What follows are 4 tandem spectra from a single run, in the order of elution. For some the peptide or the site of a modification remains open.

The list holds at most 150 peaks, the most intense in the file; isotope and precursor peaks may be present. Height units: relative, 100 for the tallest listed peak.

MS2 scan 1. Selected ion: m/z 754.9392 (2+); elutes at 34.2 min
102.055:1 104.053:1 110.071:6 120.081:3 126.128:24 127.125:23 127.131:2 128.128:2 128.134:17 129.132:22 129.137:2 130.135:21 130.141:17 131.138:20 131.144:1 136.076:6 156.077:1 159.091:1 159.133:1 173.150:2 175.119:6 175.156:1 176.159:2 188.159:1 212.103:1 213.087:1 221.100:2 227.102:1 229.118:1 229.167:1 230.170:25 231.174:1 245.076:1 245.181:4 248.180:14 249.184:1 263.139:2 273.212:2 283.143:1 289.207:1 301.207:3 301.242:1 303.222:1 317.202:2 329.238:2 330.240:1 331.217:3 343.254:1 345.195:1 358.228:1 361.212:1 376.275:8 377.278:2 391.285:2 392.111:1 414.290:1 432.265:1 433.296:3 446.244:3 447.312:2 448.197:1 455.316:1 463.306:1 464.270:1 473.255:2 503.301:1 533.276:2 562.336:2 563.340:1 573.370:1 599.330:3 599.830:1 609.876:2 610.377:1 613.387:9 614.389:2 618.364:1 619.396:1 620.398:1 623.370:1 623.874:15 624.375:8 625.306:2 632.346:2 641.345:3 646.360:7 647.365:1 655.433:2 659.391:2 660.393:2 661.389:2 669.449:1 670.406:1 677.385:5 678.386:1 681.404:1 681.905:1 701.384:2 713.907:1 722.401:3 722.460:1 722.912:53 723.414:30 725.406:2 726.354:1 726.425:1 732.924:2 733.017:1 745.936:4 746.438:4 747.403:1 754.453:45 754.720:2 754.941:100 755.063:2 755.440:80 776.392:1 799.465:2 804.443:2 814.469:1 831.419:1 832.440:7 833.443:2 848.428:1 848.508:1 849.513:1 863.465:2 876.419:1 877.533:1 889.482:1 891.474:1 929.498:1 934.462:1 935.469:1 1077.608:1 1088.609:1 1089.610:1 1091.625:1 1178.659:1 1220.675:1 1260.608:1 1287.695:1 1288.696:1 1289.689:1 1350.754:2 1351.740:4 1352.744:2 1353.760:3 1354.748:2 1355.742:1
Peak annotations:
mz,ion
754.941,prec++
755.440,prec++ M+1
230.170,whole tag
126.128,reporter ion
127.125,reporter ion
129.132,reporter ion
130.135,reporter ion
131.138,reporter ion
128.134,reporter ion
130.141,reporter ion
623.874,b8++
624.375,b8++ M+1
745.936,prec-H2O++
746.438,prec-H2O++ M+1
331.217,b1
120.081,imm. F
632.346,b4
129.137,reporter ion
127.131,reporter ion
128.128,reporter ion
263.139,y2
877.533,y6
432.265,b2
620.398,y3
776.392,b6
231.174,whole tag M+1
889.482,b7
131.144,reporter ion
503.301,b3
303.222,a1
1077.608,y8
1178.659,y9
102.055,imm. E
Candidates, best first:
* [+229.1629]-TTAEGSIK[+229.1629]PF 70%

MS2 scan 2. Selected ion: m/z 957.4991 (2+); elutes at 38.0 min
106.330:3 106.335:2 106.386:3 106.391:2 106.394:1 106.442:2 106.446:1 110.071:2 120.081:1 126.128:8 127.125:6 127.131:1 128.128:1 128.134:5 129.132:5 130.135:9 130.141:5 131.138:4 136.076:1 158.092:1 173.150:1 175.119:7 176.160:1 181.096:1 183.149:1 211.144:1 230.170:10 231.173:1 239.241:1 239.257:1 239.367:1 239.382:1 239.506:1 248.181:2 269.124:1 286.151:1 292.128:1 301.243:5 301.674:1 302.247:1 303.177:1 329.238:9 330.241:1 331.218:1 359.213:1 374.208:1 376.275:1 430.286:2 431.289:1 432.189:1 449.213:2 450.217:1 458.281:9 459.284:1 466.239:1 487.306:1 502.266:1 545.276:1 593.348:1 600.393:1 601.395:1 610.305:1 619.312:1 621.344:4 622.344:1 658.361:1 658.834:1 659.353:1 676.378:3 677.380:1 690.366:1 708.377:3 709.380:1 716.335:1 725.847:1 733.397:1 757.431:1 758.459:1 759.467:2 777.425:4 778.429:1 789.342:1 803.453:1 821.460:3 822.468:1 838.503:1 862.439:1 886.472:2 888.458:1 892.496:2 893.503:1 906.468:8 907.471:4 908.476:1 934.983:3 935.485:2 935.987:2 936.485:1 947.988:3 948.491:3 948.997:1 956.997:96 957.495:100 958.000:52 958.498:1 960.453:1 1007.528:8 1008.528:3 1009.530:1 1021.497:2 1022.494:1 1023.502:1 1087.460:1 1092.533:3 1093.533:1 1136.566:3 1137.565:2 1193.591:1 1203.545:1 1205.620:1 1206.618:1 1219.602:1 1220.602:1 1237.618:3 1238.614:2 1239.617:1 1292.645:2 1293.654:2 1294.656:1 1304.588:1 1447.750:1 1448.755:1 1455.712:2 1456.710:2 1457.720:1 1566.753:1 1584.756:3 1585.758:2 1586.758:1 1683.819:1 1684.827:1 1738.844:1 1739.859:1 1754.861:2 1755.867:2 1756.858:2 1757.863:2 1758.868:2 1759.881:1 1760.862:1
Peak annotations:
mz,ion
957.495,prec++ M+1
956.997,prec++
958.000,prec++ M+2
230.170,whole tag
130.135,reporter ion
458.281,b2
329.238,b1
906.468,y7
126.128,reporter ion
1007.528,b7
175.119,y1
127.125,reporter ion
128.134,reporter ion
130.141,reporter ion
301.243,a1
129.132,reporter ion
777.425,y6
131.138,reporter ion
621.344,b3
907.471,y7 M+1
1008.528,b7 M+1
1237.618,b9
708.377,b4
948.491,prec-H2O++ M+1
1584.756,y13
821.460,b5
1092.533,y9
676.378,y5
1136.566,b8
947.988,prec-H2O++
892.496,b6
1455.712,y12
1585.758,y13 M+1
1292.645,y11
1456.710,y12 M+1
1137.565,b8 M+1
449.213,y3-NH3
1238.614,b9 M+1
430.286,a2
1021.497,y8
1293.654,y11 M+1
459.284,b2 M+1
948.997,prec-H2O++ M+2
778.429,y6 M+1
136.076,imm. Y
1093.533,y9 M+1
1205.620,y10
659.353,y5-NH3
286.151,y2-NH3
1022.494,y8 M+1
466.239,y3
1447.750,b11
622.344,b3 M+1
908.476,y7 M+2
292.128,int(YQ)
231.173,whole tag M+1
893.503,b6 M+1
303.177,y2
677.380,y5 M+1
822.468,b5 M+1
593.348,a3
183.149,int(PI-CO)
1586.758,y13 M+2
330.241,b1 M+1
211.144,int(PI)
709.380,b4 M+1
803.453,b5-H2O
1206.618,y10 M+1
158.092,y1-NH3
1448.755,b11 M+1
127.131,reporter ion
1009.530,b7 M+2
302.247,a1 M+1
1219.602,b9-H2O
958.498,prec++ M+3
431.289,a2 M+1
1239.617,b9 M+2
128.128,reporter ion
1457.720,y12 M+2
1566.753,y13-H2O
690.366,b4-H2O
888.458,y7-H2O
502.266,int(PIYQ)
450.217,y3-NH3 M+1
1220.602,b9-H2O M+1
1294.656,y11 M+2
1023.502,y8 M+2
374.208,int(PIY)
Candidates, best first:
* [+229.1629]-VEYSLADETPIYQR via the M+1 peak 99%
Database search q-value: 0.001 | Residues whose order the peaks leave open: P10-I11

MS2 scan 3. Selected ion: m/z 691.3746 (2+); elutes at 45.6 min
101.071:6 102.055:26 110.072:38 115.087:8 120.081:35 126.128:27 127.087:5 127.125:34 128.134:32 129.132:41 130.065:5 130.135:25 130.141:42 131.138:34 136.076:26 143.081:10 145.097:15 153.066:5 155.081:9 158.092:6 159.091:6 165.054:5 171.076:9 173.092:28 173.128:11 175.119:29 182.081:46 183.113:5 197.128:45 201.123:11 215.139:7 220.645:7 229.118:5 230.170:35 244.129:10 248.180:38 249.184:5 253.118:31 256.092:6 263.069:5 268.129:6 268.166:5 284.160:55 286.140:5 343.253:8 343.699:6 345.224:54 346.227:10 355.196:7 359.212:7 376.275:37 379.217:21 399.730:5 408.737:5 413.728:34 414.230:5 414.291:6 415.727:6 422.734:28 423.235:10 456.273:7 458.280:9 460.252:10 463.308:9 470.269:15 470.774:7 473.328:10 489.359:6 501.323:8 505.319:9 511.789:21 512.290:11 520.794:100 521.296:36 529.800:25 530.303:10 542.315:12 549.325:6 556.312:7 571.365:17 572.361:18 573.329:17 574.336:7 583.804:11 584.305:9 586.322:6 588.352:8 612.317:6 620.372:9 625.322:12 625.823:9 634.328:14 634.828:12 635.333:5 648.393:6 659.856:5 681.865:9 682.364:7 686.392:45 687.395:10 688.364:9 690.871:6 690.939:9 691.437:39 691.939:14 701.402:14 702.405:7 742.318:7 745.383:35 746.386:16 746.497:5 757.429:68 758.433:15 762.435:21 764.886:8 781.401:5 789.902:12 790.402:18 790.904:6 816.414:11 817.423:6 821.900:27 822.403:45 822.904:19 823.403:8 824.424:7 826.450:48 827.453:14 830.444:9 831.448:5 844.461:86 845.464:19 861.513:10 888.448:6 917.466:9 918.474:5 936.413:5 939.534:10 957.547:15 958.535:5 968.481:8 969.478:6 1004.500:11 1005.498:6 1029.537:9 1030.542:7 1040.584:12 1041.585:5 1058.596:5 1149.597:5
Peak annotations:
mz,ion
844.461,b6
757.429,b5
826.450,b6-H2O
182.081,y1
686.392,b4
130.141,reporter ion
129.132,reporter ion
230.170,whole tag
131.138,reporter ion
127.125,reporter ion
128.134,reporter ion
253.118,y2
126.128,reporter ion
136.076,imm. Y
102.055,imm. E
130.135,reporter ion
845.464,b6 M+1
571.365,b3
758.433,b5 M+1
957.547,b7
827.453,b6-H2O M+1
1040.584,b8-H2O
625.322,y6
244.129,int(TAA)
687.395,b4 M+1
939.534,b7-H2O
458.280,b2
359.212,b1
1041.585,b8-H2O M+1
1058.596,b8
Candidates, best first:
* [+229.1629]-EVLDASLTAAY 99%
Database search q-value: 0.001 | Residues whose order the peaks leave open: none

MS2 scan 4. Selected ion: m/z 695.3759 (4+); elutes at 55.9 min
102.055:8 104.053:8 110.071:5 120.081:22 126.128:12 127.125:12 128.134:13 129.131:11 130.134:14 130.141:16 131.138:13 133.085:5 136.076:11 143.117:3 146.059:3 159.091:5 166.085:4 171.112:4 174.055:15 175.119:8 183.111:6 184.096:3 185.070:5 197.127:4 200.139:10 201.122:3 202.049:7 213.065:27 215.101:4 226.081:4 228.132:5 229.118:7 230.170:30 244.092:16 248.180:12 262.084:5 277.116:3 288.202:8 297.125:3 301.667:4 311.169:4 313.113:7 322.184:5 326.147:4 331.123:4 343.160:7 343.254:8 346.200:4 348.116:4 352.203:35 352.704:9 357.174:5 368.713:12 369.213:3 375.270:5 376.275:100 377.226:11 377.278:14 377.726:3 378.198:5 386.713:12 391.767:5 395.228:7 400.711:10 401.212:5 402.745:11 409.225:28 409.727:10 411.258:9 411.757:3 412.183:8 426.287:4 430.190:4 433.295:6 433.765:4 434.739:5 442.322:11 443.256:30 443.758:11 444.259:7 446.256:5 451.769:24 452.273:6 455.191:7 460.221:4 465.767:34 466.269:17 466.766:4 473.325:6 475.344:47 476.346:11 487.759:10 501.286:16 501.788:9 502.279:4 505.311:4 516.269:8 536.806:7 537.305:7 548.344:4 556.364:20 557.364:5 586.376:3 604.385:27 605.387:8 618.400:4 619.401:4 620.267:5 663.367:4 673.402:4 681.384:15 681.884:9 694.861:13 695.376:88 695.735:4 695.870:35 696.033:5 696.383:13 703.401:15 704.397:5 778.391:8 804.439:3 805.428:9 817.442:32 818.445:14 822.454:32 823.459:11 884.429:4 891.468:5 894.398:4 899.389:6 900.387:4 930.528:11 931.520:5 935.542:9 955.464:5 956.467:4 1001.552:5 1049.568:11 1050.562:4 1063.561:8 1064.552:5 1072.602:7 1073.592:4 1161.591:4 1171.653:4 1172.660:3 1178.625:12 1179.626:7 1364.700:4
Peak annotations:
mz,ion
376.275,y1
695.376,prec++++
475.344,y2
817.442,b5
822.454,y4
230.170,whole tag
604.385,y3
556.364,b3
130.141,reporter ion
703.401,b4
130.134,reporter ion
377.278,y1 M+1
818.445,b5 M+1
131.138,reporter ion
128.134,reporter ion
1178.625,y7
126.128,reporter ion
127.125,reporter ion
823.459,y4 M+1
129.131,reporter ion
442.322,b2
476.346,y2 M+1
930.528,b6
935.542,y5
805.428,y4-NH3
605.387,y3 M+1
343.254,b1
104.053,imm. M
102.055,imm. E
343.160,int(VDQ)
1072.602,b8
1179.626,y7 M+1
313.113,int(DQS-H2O)
357.174,int(ENL)
557.364,b3 M+1
159.091,imm. W
430.190,int(VDQS)
331.123,int(DQS)
1161.591,y7-NH3
804.439,y4-H2O
586.376,y3-H2O
Candidates, best first:
* [+229.1629]-IVNM[+15.9949]NIAAVDQSVENLW[+31.9898]EVK[+229.1629] 90%
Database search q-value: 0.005 | Residues whose order the peaks leave open: V9-V13, E14-N15

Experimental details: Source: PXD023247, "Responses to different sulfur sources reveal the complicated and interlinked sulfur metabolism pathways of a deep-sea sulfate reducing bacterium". The material is from Oceanidesulfovibrio marinus. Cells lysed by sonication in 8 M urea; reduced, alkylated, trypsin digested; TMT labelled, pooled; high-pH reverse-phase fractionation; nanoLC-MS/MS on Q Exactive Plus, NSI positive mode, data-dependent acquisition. Conditions of this sample: run type: fraction series; strain: CS1; material: cells. Protein cleavage by trypsin. Instrument: Q Exactive Plus, HCD.